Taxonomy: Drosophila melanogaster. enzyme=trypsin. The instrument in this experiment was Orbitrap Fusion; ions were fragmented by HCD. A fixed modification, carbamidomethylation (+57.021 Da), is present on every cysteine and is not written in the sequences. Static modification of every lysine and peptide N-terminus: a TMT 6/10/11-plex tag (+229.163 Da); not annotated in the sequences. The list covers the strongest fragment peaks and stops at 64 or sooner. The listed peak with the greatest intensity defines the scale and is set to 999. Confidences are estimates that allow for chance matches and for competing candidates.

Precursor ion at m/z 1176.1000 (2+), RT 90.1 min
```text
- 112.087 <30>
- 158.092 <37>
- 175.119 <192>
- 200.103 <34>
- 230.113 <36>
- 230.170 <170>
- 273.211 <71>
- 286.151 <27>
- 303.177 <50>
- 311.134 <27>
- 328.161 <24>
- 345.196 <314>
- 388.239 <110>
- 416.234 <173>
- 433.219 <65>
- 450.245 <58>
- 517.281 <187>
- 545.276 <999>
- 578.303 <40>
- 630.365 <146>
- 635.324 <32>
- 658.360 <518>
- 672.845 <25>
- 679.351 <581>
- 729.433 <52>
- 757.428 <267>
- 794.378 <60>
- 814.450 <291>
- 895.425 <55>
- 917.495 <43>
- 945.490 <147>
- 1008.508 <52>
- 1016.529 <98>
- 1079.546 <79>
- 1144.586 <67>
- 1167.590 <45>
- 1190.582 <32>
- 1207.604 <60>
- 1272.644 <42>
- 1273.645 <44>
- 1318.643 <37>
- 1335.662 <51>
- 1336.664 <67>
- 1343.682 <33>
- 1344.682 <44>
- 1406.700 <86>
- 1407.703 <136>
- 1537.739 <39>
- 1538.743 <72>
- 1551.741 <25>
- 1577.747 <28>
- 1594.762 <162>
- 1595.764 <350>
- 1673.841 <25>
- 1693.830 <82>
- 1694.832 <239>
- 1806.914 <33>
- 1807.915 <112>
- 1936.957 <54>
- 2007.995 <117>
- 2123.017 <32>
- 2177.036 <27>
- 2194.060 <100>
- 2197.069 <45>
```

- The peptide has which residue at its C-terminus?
  Arginine, i.e. R.

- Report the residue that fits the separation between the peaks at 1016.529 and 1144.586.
  Observed difference: 128.057. Matching residue: glutamine (Q). Residue mass: 128.059.

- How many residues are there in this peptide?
  Peptide length = 20 residues.

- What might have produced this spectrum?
  DAEIVGMAQQALTDTQFGAR
Confidence: almost certain
Other possibilities: none

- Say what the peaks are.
  imm R-NH3 = 112.087, y1-NH3 = 158.092, y1 = 175.119, internal AQ = 200.103, internal TQ = 230.113, tag ion = 230.170, y3-NH3 = 286.151, y3 = 303.177, internal AQQ = 328.161, b1 = 345.196, a2 = 388.239, b2 = 416.234, y4-NH3 = 433.219, y4 = 450.245, a3 = 517.281, b3 = 545.276, y5 = 578.303, a4 = 630.365, b4 = 658.360, y6 = 679.351, a5 = 729.433, b5 = 757.428, y7 = 794.378, b6 = 814.450, y8 = 895.425, a7 = 917.495, b7 = 945.490, y9 = 1008.508, b8 = 1016.529, y10 = 1079.546, b9 = 1144.586, precursor-NH3²⁺ = 1167.590, y11-NH3 = 1190.582, y11 = 1207.604, b10 = 1272.644, b10+i = 1273.645, y12-NH3 = 1318.643, y12 = 1335.662, y12+i = 1336.664, b11 = 1343.682, b11+i = 1344.682, y13 = 1406.700, y13+i = 1407.703, y14 = 1537.739, y14+i = 1538.743, y15-NH3 = 1577.747, y15 = 1594.762, y16 = 1693.830, y17 = 1806.914

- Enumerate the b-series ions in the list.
  b1, b2, b3, b4, b5, b6, b7, b8, b9, b10 and b11.

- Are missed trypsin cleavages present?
  No missed cleavages.

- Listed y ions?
  y1, y3, y4, y5, y6, y7, y8, y9, y10, y11, y12, y13, y14, y15, y16 and y17.